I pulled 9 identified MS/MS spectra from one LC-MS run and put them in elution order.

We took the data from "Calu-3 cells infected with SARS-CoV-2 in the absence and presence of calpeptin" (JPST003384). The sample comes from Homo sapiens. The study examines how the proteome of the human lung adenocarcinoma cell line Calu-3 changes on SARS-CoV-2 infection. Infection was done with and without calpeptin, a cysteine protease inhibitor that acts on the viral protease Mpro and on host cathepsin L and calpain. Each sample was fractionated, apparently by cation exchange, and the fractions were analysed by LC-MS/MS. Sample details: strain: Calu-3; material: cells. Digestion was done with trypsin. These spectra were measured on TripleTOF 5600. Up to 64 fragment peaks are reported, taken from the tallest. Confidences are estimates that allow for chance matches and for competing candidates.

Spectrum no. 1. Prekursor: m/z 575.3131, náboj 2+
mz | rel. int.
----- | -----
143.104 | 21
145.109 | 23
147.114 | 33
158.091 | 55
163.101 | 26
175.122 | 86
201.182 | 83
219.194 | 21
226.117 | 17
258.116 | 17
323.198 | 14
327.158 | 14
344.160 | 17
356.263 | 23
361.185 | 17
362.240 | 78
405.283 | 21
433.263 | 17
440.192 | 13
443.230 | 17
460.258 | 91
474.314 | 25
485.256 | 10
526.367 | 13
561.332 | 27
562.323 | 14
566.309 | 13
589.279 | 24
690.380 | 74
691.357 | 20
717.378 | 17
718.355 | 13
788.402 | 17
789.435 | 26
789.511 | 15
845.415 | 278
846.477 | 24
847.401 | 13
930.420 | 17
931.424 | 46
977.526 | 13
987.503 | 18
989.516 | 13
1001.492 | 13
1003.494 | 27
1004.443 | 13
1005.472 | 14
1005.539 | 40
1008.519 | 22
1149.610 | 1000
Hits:
1. [+304.2054]-GAQEVGER | almost certain
Modified residues: an iTRAQ 8-plex tag on the N-terminus
Mass error: +2.1 ppm
Ions assigned: y4 = 460.258 | y1 = 175.122 | b1 = 362.240 | b4 = 690.380 | y1-NH3 = 158.091 | b3 = 561.332 | b5 = 789.435 | b6 = 846.477 | a2 = 405.283 | y4-NH3 = 443.230 | y3-NH3 = 344.160 | y3 = 361.185 | y7 = 788.402 | p-H2O++ = 566.309

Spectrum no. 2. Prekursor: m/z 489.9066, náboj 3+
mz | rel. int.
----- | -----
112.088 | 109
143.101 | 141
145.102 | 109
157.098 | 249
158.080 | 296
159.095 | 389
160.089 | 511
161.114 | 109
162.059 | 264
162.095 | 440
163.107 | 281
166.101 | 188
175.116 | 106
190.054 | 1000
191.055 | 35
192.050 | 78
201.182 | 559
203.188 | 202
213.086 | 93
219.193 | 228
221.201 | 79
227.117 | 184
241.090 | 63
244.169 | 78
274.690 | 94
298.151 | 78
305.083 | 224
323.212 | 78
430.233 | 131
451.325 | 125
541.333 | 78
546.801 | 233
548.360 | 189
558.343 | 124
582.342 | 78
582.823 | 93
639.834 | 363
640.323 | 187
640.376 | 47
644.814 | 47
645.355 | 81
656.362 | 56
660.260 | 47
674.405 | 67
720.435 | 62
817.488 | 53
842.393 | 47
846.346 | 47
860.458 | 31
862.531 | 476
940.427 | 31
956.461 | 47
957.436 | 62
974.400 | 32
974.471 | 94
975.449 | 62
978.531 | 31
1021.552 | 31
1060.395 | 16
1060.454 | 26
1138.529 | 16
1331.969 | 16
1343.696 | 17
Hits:
1. [+42.0106]-M[+15.9949]DADDSRAPK[+304.2054] | almost certain
Modified residues: acetylation on the N-terminus, oxidation on M1 and an iTRAQ 8-plex tag on K10
Mass error: +0.1 ppm
Ions assigned: b1 = 190.054 | y5 = 862.531 | y9++ = 639.834 | a1 = 162.059 | y7++ = 546.801 | b2 = 305.083 | y1 = 451.325 | R-NH3 immonium = 112.088 | y2++ = 274.690

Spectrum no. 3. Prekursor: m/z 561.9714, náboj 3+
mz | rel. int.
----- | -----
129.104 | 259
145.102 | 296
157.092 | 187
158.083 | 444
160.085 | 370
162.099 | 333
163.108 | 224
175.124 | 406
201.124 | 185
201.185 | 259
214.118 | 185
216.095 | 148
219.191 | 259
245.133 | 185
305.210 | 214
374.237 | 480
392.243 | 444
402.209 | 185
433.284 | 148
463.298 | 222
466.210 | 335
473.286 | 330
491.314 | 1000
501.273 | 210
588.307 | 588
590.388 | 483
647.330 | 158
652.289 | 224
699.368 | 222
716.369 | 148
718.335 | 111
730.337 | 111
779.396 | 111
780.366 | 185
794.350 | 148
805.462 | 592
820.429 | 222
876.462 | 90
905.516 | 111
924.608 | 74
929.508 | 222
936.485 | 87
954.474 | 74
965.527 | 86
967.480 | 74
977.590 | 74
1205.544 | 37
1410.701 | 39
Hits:
1. [+304.2054]-SVVTGGVQSVM[+15.9949]GSR | highly likely
Modified residues: an iTRAQ 8-plex tag on the N-terminus and oxidation on M11
Mass error: -0.3 ppm
Ions assigned: b2 = 491.314 | b6 = 805.462 | y6-CH4SO = 588.307 | b3 = 590.388 | b1 = 392.243 | y4 = 466.210 | intact tag = 305.210 | y4-CH4SO = 402.209 | int(GGV) = 214.118 | y7 = 780.366 | y7-CH4SO = 716.369

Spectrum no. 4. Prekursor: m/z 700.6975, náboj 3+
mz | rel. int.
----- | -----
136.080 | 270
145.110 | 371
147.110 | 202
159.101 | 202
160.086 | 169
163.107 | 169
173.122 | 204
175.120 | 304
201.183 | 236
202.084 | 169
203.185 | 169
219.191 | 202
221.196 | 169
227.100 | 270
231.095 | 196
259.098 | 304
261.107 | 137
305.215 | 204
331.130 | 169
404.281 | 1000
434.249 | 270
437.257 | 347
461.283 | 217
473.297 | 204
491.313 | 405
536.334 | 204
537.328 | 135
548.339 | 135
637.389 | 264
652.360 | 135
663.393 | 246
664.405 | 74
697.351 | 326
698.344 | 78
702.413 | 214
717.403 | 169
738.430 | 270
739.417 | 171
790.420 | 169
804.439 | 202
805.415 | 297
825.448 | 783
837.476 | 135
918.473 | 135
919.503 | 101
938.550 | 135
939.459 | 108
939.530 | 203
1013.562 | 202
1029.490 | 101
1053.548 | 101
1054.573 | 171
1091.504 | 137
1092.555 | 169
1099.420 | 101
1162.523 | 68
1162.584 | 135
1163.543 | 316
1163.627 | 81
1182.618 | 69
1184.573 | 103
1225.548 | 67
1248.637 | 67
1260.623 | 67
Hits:
1. [+304.2054]-VSPESNEDISTTVVYR | almost certain
Modified residues: an iTRAQ 8-plex tag on the N-terminus
Mass error: +0.8 ppm
Ions assigned: b1 = 404.281 | y7 = 825.448 | b2 = 491.313 | y3 = 437.257 | y1 = 175.120 | b2-H2O = 473.297 | intact tag = 305.215 | b5 = 804.439 | b4 = 717.403 | b6 = 918.473 | y9 = 1053.548 | y10 = 1182.618

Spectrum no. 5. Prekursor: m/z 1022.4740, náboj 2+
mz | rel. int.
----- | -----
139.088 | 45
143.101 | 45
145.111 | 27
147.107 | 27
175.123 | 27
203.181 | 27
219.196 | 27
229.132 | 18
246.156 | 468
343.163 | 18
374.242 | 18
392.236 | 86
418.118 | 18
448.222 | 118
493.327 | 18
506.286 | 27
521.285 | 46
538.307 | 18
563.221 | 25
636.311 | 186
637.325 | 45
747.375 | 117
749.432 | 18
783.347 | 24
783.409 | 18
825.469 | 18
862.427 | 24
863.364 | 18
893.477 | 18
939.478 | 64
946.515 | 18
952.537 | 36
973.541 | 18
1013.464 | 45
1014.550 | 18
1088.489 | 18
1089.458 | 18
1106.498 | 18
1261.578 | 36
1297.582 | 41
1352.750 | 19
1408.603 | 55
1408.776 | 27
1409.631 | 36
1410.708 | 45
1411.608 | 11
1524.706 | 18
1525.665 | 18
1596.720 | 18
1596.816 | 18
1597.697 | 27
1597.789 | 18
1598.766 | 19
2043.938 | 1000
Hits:
1. [+304.2054]-SEDFGVNEDLADSDAR | highly likely
Modified residues: an iTRAQ 8-plex tag on the N-terminus
Mass error: -0.1 ppm
Ions assigned: p = 2043.938 | y2 = 246.156 | b3 = 636.311 | y4 = 448.222 | y7 = 747.375 | b6 = 939.478 | b2 = 521.285 | p-H2O++ = 1013.464 | b9 = 1297.582 | y12 = 1261.578 | y2-NH3 = 229.132 | int(VNE) = 343.163 | b12 = 1596.720

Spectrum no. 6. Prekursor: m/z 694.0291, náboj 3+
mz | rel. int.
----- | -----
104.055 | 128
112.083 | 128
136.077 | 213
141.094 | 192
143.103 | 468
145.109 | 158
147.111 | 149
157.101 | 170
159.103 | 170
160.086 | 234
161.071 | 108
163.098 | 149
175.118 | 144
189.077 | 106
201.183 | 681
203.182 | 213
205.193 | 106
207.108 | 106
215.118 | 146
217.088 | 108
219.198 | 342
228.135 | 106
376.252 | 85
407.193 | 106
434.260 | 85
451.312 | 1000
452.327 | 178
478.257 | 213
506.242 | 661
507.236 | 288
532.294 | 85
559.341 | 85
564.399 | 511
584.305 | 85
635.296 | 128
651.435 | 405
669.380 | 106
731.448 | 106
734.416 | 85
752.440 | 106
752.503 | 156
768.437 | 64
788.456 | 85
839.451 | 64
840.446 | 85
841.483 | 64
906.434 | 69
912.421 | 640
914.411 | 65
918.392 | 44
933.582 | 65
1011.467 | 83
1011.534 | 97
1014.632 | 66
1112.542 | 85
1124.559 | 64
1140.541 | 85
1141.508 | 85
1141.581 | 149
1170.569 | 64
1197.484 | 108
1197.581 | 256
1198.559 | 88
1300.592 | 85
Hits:
1. [+42.0106]-SYGRPPPDVEGMTSLK[+304.2054] | highly likely
Modified residues: acetylation on the N-terminus and an iTRAQ 8-plex tag on K16
Mass error: +2.0 ppm
Ions assigned: y1 = 451.312 | b4 = 506.242 | b8 = 912.421 | y2 = 564.399 | y3 = 651.435 | Y immonium = 136.077 | M immonium = 104.055 | int(PPPD) = 407.193 | b10 = 1140.541 | a10 = 1112.542

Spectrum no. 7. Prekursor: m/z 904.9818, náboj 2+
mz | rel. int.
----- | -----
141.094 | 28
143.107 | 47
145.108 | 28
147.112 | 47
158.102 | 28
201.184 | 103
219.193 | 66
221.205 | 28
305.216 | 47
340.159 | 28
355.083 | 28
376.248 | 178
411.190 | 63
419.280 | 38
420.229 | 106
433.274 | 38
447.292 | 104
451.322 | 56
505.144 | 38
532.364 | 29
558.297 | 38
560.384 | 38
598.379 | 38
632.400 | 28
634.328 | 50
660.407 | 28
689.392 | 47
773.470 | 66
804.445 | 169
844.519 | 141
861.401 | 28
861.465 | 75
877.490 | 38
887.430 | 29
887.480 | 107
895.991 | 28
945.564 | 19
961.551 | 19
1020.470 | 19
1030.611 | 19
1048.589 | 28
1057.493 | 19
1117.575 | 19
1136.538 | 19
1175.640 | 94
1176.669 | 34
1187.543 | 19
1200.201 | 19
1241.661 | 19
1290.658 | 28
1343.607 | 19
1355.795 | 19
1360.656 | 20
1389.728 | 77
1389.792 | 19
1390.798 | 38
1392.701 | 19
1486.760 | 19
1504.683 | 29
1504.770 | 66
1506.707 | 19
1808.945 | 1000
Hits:
1. [+304.2054]-DVDETGITVASLER | highly likely
Modified residues: an iTRAQ 8-plex tag on the N-terminus
Mass error: +1.1 ppm
Ions assigned: y11 = 1175.640 | y13 = 1389.728 | b3 = 634.328 | intact tag = 305.216 | y5-NH3 = 558.297 | p-H2O++ = 895.991 | y12 = 1290.658 | b8-H2O = 1117.575 | b11 = 1392.701

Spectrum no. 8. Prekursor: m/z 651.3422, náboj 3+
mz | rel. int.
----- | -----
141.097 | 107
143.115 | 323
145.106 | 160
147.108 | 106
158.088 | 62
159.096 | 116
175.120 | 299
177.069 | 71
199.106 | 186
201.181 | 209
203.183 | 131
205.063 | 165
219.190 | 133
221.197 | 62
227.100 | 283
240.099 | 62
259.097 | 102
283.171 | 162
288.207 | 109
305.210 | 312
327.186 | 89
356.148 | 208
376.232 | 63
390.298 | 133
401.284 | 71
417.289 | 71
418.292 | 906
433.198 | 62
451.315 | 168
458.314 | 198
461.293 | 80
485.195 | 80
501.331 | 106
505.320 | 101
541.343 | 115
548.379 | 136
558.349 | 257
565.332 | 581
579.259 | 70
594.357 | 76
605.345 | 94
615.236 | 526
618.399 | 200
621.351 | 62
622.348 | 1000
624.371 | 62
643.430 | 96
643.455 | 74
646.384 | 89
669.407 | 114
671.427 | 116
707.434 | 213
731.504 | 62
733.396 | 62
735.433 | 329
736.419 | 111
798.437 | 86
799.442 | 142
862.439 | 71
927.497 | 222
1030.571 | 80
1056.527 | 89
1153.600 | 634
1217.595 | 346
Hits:
1. [+304.2054]-IM[+15.9949]GIPEEEQM[+15.9949]GLLR | almost certain
Modified residues: an iTRAQ 8-plex tag on the N-terminus, oxidation on M2 and oxidation on M10
Mass error: -0.7 ppm
Ions assigned: b3 = 622.348 | b1 = 418.292 | b2 = 565.332 | y10 = 1217.595 | b4 = 735.433 | intact tag = 305.210 | y1 = 175.120 | y4 = 458.314 | a1 = 390.298 | y5-CH4SO = 541.343 | y6-CH4SO = 669.407 | y2 = 288.207 | b2-CH4SO = 501.331 | y5 = 605.345 | y9-CH4SO = 1056.527 | a3 = 594.357 | y3 = 401.284 | y7 = 862.439 | y6 = 733.396

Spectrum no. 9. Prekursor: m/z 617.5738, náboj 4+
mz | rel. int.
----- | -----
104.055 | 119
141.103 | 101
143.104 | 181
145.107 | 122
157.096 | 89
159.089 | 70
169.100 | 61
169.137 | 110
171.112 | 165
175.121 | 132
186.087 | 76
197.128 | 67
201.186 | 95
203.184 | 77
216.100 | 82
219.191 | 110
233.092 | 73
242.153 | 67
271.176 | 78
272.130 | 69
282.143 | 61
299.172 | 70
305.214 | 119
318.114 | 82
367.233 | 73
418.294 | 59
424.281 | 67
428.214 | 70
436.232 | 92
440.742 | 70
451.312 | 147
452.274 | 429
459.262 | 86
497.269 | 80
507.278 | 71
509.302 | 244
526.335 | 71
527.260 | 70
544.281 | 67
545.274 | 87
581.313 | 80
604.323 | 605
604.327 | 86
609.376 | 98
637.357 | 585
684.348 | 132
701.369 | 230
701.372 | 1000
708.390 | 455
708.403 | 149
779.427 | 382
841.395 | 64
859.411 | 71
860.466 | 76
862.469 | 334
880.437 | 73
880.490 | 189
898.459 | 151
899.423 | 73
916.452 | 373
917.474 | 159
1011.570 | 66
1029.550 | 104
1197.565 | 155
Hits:
1. [+304.2054]-FGQAATMEGIGAIGGTPPAFNR | almost certain
Modified residues: an iTRAQ 8-plex tag on the N-terminus
Mass error: +1.2 ppm
Ions assigned: y6 = 701.372 | y5 = 604.323 | b3 = 637.357 | b1 = 452.274 | b5 = 779.427 | y9 = 916.452 | b6-H2O = 862.469 | b2 = 509.302 | b6 = 880.490 | int(GI) = 171.112 | b9 = 1197.565 | y9-H2O = 898.459 | b4 = 708.403 | y6-NH3 = 684.348 | y1 = 175.121 | intact tag = 305.214 | M immonium = 104.055 | y10 = 1029.550 | a3 = 609.376 | y3 = 436.232 | int(GGT) = 216.100 | int(MEG) = 318.114 | int(GQ) = 186.087 | y18++ = 880.437 | y9-NH3 = 899.423 | int(GIGA) = 299.172 | int(PPAFN) = 527.260 | y2-NH3 = 272.130 | a1 = 424.281